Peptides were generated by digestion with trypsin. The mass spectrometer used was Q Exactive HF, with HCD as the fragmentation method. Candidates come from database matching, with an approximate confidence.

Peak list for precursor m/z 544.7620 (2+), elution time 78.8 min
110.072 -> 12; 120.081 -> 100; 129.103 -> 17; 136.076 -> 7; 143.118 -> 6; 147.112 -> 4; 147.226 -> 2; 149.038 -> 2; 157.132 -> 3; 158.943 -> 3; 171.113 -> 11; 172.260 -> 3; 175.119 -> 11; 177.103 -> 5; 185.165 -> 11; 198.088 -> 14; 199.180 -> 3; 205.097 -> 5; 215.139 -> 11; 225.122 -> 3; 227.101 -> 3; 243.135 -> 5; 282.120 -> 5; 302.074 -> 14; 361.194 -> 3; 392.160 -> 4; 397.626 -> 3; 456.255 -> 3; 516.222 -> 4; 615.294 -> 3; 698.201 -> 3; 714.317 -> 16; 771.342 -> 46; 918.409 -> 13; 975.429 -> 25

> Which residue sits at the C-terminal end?
Arginine, R.

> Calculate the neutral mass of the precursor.
Neutral mass: 1087.509 Da; formula: (m/z − 1.00728) × 2.

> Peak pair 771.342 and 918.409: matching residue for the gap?
Observed 147.067, residue mass 147.068, matched to phenylalanine (F).

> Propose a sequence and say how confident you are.
LGFGGGYFDR
Confidence: 99%

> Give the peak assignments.
imm. F	120.081
imm. Y	136.076
a(2)	143.118
b(2)	171.113
y(1)	175.119
internal-GF-CO	177.103
internal-GF	205.097
y(6)	714.317
y(7)	771.342
y(8)	918.409
y(9)	975.429

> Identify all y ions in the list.
y1, y6, y7, y8 and y9.

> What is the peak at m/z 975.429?
Peak at m/z 975.429, assigned y(9): the last 9 residues (GFGGGYFDR), charge 1+.

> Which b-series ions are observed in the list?
b2.